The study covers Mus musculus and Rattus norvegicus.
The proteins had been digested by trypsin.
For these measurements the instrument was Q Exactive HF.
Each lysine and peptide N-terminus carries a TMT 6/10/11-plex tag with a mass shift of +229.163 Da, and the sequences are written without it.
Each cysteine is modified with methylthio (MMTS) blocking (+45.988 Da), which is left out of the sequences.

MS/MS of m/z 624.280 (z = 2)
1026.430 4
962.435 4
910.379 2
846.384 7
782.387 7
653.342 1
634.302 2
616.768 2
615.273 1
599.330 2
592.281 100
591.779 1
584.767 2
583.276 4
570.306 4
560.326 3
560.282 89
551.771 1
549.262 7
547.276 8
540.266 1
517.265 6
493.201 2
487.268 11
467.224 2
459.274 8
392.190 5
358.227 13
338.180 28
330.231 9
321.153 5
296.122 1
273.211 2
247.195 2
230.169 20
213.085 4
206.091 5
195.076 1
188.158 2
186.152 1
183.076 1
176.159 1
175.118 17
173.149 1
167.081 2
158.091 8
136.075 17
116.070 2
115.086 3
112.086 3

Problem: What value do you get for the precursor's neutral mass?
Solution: Applying (m/z − 1.00728) × 2 yields 1246.545 Da.

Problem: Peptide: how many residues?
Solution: A total of 7 residues.

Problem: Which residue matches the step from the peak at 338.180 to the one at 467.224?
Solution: The separation is 129.044, consistent with glutamate (E) at residue mass 129.043.

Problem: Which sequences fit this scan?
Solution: QEM[Oxidation]M[Oxidation]EYR, high, 99%

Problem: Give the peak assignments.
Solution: 592.28 (parent-CH4SO^2); 338.18 (y2); 230.17 (intact tag); 136.08 (imm Y); 175.12 (y1); 358.23 (b1); 487.27 (b2); 330.23 (a1); 459.27 (a2); 158.09 (y1-NH3); 846.38 (b5-CH4SO); 321.15 (y2-NH3); 570.31 (b3-CH4SO); 112.09 (imm R-NH3); 467.22 (y3); 910.38 (b5); 634.30 (b3); 615.27 (parent-H2O^2)

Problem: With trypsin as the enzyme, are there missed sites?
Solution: None.

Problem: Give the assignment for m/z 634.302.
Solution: m/z 634.302 is labelled b3, which refers to the first 3 residues (QEM), charge 1+.